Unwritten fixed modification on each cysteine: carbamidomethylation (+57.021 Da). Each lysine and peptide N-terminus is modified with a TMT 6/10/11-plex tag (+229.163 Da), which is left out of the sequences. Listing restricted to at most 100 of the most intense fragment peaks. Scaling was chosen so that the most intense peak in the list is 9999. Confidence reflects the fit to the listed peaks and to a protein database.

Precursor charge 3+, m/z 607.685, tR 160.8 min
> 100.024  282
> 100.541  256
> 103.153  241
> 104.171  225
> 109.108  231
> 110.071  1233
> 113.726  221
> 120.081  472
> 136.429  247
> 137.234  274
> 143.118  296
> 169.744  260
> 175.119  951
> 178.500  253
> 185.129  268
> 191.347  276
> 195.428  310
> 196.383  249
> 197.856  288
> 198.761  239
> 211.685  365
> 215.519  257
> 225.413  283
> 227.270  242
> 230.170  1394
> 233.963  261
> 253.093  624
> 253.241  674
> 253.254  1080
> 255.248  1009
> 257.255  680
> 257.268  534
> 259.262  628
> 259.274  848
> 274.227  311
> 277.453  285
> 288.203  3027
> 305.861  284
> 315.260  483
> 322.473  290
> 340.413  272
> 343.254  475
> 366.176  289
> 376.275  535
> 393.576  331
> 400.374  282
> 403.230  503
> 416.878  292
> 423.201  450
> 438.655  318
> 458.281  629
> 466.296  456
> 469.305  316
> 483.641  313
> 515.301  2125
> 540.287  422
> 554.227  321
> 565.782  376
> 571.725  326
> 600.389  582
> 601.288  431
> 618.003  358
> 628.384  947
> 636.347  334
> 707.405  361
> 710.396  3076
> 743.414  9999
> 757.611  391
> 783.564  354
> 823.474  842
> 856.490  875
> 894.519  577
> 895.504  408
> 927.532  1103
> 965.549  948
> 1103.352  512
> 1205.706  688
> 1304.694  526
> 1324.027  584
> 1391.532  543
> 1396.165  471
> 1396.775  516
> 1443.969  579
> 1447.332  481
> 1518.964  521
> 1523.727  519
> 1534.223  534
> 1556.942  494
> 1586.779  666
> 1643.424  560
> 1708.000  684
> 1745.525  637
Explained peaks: y_1 at 175.12; y_2 at 288.20; y_3 at 403.23; y_4 at 540.29; y_6 at 710.40; y_7 at 823.47; y_8 at 894.52; y_9 at 965.55; b_1 at 343.25; b_2 at 458.28; b_3 at 515.30; b_4 at 628.38; b_5 at 743.41; b_6 at 856.49; b_7 at 927.53; y_5-NH3 at 636.35; a_1 at 315.26; a_4 at 600.39; internal-IA at 185.13; internal-HD at 253.09; internal-LHD at 366.18; internal-GLHD at 423.20; imm H at 110.07; cleaved tag at 230.17
Assignment: IDGLDIAAIGLHDLR
Match confidence: 0.99
Modifications: only the fixed ones; Monoisotopic mass: 1820.0359 Da; Intensity explained: 53%; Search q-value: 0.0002; Observed mass: 1820.033 Da

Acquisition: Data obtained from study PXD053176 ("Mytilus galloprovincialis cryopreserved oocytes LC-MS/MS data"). The sample is from Mytilus galloprovincialis. Experimental condition: material: oocytes; multiplexed conditions: seawater control, DMSO 1.5 M, ethylene glycol 1.5 M, each cryoprotectant with flash freezing or monitored slow freezing; fraction: 5. The protein sample was treated with trypsin for digestion. The measurements were made on LTQ Orbitrap Elite.